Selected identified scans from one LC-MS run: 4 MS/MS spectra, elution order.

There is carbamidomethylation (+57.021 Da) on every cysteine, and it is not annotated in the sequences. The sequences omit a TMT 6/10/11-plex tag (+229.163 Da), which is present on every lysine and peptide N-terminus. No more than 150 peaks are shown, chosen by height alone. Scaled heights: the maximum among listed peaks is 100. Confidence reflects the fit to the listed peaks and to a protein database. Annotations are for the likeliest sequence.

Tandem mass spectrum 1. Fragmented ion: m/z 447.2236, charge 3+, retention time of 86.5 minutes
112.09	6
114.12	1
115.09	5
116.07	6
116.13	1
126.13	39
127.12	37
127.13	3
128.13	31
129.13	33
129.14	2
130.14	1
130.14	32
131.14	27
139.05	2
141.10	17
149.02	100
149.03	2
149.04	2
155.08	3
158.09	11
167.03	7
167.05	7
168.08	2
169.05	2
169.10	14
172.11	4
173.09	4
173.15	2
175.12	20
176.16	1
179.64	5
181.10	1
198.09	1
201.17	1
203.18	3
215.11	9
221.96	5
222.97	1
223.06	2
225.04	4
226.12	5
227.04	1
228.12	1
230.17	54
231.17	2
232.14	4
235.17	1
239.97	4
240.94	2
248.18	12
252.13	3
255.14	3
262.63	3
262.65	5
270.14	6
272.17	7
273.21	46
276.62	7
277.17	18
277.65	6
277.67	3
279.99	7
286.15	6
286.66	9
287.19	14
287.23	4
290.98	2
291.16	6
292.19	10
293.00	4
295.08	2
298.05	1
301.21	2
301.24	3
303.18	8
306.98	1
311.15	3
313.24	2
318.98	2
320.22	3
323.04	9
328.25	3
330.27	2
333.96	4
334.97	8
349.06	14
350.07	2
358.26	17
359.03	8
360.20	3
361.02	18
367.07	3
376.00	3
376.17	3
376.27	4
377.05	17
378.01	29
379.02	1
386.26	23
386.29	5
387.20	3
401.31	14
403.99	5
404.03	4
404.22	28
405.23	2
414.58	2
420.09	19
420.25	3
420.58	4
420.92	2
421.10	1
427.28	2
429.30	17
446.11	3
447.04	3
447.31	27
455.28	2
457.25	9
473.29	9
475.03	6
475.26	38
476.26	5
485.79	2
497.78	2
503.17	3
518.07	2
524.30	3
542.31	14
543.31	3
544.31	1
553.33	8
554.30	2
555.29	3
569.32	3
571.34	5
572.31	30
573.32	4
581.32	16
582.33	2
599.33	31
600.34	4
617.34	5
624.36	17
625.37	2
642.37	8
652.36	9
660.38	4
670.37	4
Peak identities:
| m/z | ion |
|---|---|
| 175.12 | y1 |
| 232.14 | y2 |
| 303.18 | y3 |
| 404.22 | y4 |
| 475.26 | y5 |
| 572.31 | y6 |
| 286.66 | y6²⁺ |
| 287.19 | b1 |
| 386.26 | b2 |
| 473.29 | b3 |
| 158.09 | y1-NH3 |
| 215.11 | y2-NH3 |
| 286.15 | y3-NH3 |
| 387.20 | y4-NH3 |
| 457.25 | y5-H2O |
| 554.30 | y6-H2O |
| 555.29 | y6-NH3 |
| 277.65 | y6-H2O²⁺ |
| 455.28 | b3-H2O |
| 542.31 | b4-H3PO4 |
| 599.33 | b5-H3PO4 |
| 670.37 | b6-H3PO4 |
| 358.26 | a2 |
| 226.12 | int. GAP |
| 252.13 | int. PAT-H2O |
| 270.14 | int. PAT |
| 112.09 | immonium R-NH3 |
| 230.17 | whole tag |
| 126.13 | tag reporter |
| 127.12 | tag reporter |
| 127.13 | tag reporter |
| 128.13 | tag reporter |
| 129.13 | tag reporter |
| 129.14 | tag reporter |
| 130.14 | tag reporter |
| 130.14 | tag reporter |
| 131.14 | tag reporter |
| 231.17 | whole tag isotope |
| 405.23 | y4 isotope |
| 476.26 | y5 isotope |
| 543.31 | b4-H3PO4 isotope |
| 544.31 | b4-H3PO4 2nd isotope |
| 573.32 | y6 isotope |
| 600.34 | b5-H3PO4 isotope |
Rank 1: GVSS[Phospho]GAPATAGR
Assignment confidence: strong

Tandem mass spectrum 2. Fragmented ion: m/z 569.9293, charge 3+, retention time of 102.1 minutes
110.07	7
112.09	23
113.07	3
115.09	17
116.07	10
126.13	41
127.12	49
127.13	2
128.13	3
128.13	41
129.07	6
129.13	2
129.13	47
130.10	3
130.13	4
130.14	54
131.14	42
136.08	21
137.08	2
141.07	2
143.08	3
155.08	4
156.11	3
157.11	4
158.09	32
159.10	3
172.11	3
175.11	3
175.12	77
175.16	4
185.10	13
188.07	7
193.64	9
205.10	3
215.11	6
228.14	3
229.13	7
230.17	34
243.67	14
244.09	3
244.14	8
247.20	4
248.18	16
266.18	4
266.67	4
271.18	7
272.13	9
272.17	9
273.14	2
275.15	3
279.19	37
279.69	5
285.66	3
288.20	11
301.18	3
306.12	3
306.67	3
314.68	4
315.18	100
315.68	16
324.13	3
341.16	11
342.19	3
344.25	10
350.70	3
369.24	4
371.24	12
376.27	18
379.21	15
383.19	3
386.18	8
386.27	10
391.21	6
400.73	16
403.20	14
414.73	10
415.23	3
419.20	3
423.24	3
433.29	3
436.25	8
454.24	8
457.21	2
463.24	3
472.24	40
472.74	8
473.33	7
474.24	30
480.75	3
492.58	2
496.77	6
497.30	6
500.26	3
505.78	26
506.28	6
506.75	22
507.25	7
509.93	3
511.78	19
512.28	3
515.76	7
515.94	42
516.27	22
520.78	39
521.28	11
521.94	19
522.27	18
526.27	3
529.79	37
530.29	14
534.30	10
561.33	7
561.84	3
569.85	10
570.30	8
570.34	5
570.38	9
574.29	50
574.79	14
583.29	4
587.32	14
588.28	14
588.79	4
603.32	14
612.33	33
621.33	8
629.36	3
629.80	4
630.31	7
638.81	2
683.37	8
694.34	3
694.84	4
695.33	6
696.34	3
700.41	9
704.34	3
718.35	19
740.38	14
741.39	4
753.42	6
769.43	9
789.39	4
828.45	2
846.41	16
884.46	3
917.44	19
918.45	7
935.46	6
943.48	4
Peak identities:
| m/z | ion |
|---|---|
| 175.12 | y1 |
| 288.20 | y2 |
| 386.27 | b1 |
| 193.64 | b1²⁺ |
| 629.36 | b3 |
| 315.18 | b3²⁺ |
| 350.70 | b4²⁺ |
| 379.21 | b5²⁺ |
| 828.45 | b6 |
| 414.73 | b6²⁺ |
| 943.48 | b7 |
| 472.24 | b7²⁺ |
| 157.11 | y1-H2O |
| 158.09 | y1-NH3 |
| 271.18 | y2-NH3 |
| 371.24 | y3-CH4SO |
| 534.30 | y4-CH4SO |
| 497.30 | b2-NH3 |
| 612.33 | b3-NH3 |
| 306.67 | b3-NH3²⁺ |
| 683.37 | b4-NH3 |
| 342.19 | b4-NH3²⁺ |
| 740.38 | b5-NH3 |
| 463.24 | b7-H2O²⁺ |
| 506.75 | b8-H3PO4²⁺ |
| 588.28 | b9-H3PO4²⁺ |
| 718.35 | b11-H3PO4²⁺ |
| 244.09 | int. DAG |
| 112.09 | immonium R-NH3 |
| 136.08 | immonium Y |
| 230.17 | whole tag |
| 126.13 | tag reporter |
| 127.12 | tag reporter |
| 127.13 | tag reporter |
| 128.13 | tag reporter |
| 128.13 | tag reporter |
| 129.13 | tag reporter |
| 129.13 | tag reporter |
| 130.13 | tag reporter |
| 130.14 | tag reporter |
| 131.14 | tag reporter |
| 137.08 | immonium Y isotope |
| 315.68 | b3²⁺ isotope |
| 415.23 | b6²⁺ isotope |
| 472.74 | b7²⁺ isotope |
| 507.25 | b8-H3PO4²⁺ isotope |
| 588.79 | b9-H3PO4²⁺ isotope |
| 741.39 | b5-NH3 isotope |
Rank 1: RQDAGADS[Phospho]YM[Oxidation]LR
Assignment confidence: strong
Other candidates: RQDAGADSY[Phospho]M[Oxidation]LR (very weak)

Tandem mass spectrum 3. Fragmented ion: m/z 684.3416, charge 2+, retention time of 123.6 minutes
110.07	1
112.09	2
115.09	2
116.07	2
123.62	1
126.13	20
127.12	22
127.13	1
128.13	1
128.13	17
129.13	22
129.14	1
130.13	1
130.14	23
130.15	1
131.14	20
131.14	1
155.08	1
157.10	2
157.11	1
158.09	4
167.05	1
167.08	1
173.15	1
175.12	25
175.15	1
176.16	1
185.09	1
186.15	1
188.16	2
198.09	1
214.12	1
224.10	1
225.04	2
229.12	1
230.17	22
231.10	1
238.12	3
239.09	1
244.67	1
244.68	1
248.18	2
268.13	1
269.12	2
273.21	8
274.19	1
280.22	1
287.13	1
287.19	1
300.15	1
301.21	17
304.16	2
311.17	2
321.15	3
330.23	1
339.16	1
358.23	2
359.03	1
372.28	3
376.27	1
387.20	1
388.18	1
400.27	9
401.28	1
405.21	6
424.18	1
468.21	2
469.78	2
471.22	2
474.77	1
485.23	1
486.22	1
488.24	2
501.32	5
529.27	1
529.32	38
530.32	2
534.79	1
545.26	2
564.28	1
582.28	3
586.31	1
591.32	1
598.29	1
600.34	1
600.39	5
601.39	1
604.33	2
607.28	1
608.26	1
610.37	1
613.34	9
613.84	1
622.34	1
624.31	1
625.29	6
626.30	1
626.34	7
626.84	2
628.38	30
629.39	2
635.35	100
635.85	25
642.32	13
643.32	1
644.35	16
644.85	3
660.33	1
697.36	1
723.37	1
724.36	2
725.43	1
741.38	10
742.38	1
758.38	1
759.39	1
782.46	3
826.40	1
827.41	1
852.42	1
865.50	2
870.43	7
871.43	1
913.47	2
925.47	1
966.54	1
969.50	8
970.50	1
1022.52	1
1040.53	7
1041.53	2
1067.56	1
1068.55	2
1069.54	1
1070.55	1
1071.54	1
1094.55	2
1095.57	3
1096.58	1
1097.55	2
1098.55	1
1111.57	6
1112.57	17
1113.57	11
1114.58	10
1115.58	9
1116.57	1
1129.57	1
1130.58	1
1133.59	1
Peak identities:
| m/z | ion |
|---|---|
| 175.12 | y1 |
| 304.16 | y2 |
| 405.21 | y3 |
| 301.21 | b1 |
| 400.27 | b2 |
| 529.32 | b3 |
| 628.38 | b4 |
| 725.43 | b5 |
| 782.46 | b6 |
| 157.11 | y1-H2O |
| 158.09 | y1-NH3 |
| 287.13 | y2-NH3 |
| 387.20 | y3-H2O |
| 388.18 | y3-NH3 |
| 488.24 | y4-H3PO4 |
| 545.26 | y5-H3PO4 |
| 642.32 | y6-H3PO4 |
| 741.38 | y7-H3PO4 |
| 870.43 | y8-H3PO4 |
| 969.50 | y9-H3PO4 |
| 610.37 | b4-H2O |
| 865.50 | b7-H3PO4 |
| 966.54 | b8-H3PO4 |
| 273.21 | a1 |
| 372.28 | a2 |
| 501.32 | a3 |
| 600.39 | a4 |
| 635.35 | precursor-H3PO4²⁺ |
| 155.08 | int. PG |
| 229.12 | int. VE |
| 231.10 | int. TE |
| 112.09 | immonium R-NH3 |
| 230.17 | whole tag |
| 126.13 | tag reporter |
| 127.12 | tag reporter |
| 127.13 | tag reporter |
| 128.13 | tag reporter |
| 128.13 | tag reporter |
| 129.13 | tag reporter |
| 129.14 | tag reporter |
| 130.13 | tag reporter |
| 130.14 | tag reporter |
| 130.15 | tag reporter |
| 131.14 | tag reporter |
| 131.14 | tag reporter |
| 401.28 | b2 isotope |
| 530.32 | b3 isotope |
| 601.39 | a4 isotope |
| 629.39 | b4 isotope |
| 635.85 | precursor-H3PO4²⁺ isotope |
| 643.32 | y6-H3PO4 isotope |
| 742.38 | y7-H3PO4 isotope |
| 871.43 | y8-H3PO4 isotope |
| 970.50 | y9-H3PO4 isotope |
Rank 1: AVEVPGT[Phospho]TER
Assignment confidence: very strong

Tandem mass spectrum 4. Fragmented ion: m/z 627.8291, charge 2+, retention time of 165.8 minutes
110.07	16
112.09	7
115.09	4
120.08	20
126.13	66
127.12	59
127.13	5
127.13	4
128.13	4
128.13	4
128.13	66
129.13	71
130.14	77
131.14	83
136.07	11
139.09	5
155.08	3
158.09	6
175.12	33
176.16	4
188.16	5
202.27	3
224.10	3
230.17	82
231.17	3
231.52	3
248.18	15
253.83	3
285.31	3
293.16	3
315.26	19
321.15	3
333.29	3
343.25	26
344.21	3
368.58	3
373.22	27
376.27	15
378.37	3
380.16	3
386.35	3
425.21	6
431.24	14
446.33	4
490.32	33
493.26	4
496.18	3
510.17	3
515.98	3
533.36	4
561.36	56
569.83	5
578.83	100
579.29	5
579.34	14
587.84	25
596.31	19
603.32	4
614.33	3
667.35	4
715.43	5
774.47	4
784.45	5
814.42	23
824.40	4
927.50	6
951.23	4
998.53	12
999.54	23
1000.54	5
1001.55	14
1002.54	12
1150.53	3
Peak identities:
| m/z | ion |
|---|---|
| 175.12 | y1 |
| 373.22 | y3 |
| 343.25 | b1 |
| 490.32 | b2 |
| 561.36 | b3 |
| 715.43 | b5 |
| 158.09 | y1-NH3 |
| 596.31 | y6-H3PO4 |
| 667.35 | y7-H3PO4 |
| 814.42 | y8-H3PO4 |
| 784.45 | b6-H3PO4 |
| 315.26 | a1 |
| 533.36 | a3 |
| 578.83 | precursor-H3PO4²⁺ |
| 155.08 | int. PG |
| 112.09 | immonium R-NH3 |
| 120.08 | immonium F |
| 230.17 | whole tag |
| 126.13 | tag reporter |
| 127.12 | tag reporter |
| 127.13 | tag reporter |
| 127.13 | tag reporter |
| 128.13 | tag reporter |
| 128.13 | tag reporter |
| 128.13 | tag reporter |
| 129.13 | tag reporter |
| 130.14 | tag reporter |
| 131.14 | tag reporter |
| 231.17 | whole tag isotope |
| 579.34 | precursor-H3PO4²⁺ isotope |
Rank 1: LFAPGS[Phospho]PTR
Assignment confidence: strong

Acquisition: Sample organism: Chlamydomonas reinhardtii. The study asks how the kinase CDKL5 (LF5) is activated by LF2 and how its loss changes cilia in Chlamydomonas. Purified flagella from wild type and lf5 mutant cells, along with CDKL5 mutant and rescued strains, were compared by TMT-labelled proteomics and phosphoproteomics. Each run holds a TMT mix of several strains. The peptides come from proteins digested with trypsin. How were the ions fragmented? By HCD.